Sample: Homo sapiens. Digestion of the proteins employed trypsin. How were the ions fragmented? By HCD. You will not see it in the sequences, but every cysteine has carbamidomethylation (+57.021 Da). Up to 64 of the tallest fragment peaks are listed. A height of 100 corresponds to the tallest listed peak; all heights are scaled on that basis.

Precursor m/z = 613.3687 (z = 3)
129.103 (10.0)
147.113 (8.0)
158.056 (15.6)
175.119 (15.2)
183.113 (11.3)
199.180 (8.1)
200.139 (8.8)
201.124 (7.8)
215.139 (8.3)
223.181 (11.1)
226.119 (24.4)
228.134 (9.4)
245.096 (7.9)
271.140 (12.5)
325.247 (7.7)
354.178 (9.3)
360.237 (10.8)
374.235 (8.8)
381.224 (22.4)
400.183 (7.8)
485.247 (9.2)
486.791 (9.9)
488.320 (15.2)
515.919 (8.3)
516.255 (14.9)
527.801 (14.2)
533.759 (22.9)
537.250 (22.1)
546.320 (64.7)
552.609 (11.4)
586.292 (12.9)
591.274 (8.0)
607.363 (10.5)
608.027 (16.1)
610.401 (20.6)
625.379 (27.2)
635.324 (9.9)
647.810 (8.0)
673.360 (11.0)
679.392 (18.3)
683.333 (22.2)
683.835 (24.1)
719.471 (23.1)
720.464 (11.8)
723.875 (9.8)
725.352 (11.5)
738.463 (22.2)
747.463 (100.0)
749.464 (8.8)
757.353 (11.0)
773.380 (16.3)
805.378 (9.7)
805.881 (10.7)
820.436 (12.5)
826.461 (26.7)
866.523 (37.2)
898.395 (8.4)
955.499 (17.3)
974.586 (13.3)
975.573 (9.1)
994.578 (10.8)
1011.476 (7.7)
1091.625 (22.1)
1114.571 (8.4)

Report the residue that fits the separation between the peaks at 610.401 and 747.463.
The gap comes to 137.062. The residue that fits is histidine (H), residue mass 137.059.

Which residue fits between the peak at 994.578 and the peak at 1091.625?
The difference is 97.047, which corresponds to proline (P), residue mass 97.053.

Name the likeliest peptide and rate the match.
GLRGLLHPQQLHLLSR (very high)

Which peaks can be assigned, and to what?
y1 (175.119) | y4 (488.320) | y5 (625.379) | y6 (738.463) | y7 (866.523) | y8 (994.578) | y9 (1091.625) | y9^2 (546.320) | b6 (610.401) | b7 (747.463) | b7^2 (374.235) | b9^2 (486.791) | b11^2 (607.363) | a7 (719.471) | internal PQQ (354.178)